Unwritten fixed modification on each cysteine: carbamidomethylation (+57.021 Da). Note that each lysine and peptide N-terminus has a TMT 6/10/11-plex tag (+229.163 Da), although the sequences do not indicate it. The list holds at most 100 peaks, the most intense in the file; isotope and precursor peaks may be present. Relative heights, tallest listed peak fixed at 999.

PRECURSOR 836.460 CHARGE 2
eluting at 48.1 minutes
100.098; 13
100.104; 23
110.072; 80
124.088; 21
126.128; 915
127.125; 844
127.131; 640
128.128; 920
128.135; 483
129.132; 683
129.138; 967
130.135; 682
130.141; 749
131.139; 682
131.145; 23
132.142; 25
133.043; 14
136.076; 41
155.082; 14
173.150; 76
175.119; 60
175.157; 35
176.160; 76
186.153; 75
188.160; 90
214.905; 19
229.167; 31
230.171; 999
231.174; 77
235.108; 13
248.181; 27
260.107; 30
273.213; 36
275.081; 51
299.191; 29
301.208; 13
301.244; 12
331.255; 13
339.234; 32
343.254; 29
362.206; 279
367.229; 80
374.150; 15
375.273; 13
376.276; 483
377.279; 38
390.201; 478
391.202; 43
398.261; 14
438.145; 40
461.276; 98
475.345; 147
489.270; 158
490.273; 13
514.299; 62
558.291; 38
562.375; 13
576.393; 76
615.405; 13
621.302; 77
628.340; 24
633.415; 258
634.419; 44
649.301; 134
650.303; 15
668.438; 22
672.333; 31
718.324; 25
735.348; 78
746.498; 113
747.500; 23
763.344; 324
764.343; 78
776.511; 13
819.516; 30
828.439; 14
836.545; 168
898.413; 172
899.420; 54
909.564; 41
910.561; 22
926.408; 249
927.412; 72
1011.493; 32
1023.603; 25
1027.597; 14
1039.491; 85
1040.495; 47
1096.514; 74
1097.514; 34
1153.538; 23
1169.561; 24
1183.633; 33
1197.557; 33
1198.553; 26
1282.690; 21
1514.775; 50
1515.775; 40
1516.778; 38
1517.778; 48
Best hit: CVCNYLGTVK, probability 0.90
Modified residues: only the fixed ones
Formula: C67[13C]8H124N16[15N]2O20S2
Calculated monoisotopic mass: 1670.8890 Da
Explained intensity: 89%
Backbone bonds with an ion: 9 of 9
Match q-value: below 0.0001
From protein: Laminin subunit beta-1 (Lamb1, P02469)
Residues: 1028-1037
Measured neutral mass: 1670.905 Da
Residues whose order the peaks leave open: none
Assignments:
126.128 → reporter ion
127.125 → reporter ion
127.131 → reporter ion
128.128 → reporter ion
128.135 → reporter ion
129.132 → reporter ion
129.138 → reporter ion
130.135 → reporter ion
130.141 → reporter ion
131.139 → reporter ion
131.145 → reporter ion
132.142 → reporter ion iso1
133.043 → imm. C(cam)
136.076 → imm. Y
230.171 → tag ion
231.174 → tag ion iso1
260.107 → int(VC)
275.081 → int(CN)
362.206 → a1
374.150 → int(VCN)
376.276 → y1
377.279 → y1 iso1
390.201 → b1
391.202 → b1 iso1
438.145 → int(CNY)
461.276 → a2
475.345 → y2
489.270 → b2
490.273 → b2 iso1
576.393 → y3
615.405 → y4-H2O
621.302 → a3
633.415 → y4
634.419 → y4 iso1
649.301 → b3
650.303 → b3 iso1
735.348 → a4
746.498 → y5
747.500 → y5 iso1
763.344 → b4
764.343 → b4 iso1
898.413 → a5
899.420 → a5 iso1
909.564 → y6
910.561 → y6 iso1
926.408 → b5
927.412 → b5 iso1
1011.493 → a6
1023.603 → y7
1039.491 → b6
1040.495 → b6 iso1
1096.514 → b7
1097.514 → b7 iso1
1169.561 → a8
1183.633 → y8
1197.557 → b8
1198.553 → b8 iso1

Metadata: Sample from Mus musculus. Experimental condition: material: skeletal muscle. The digest was prepared with trypsin. The instrument used was Q Exactive HF.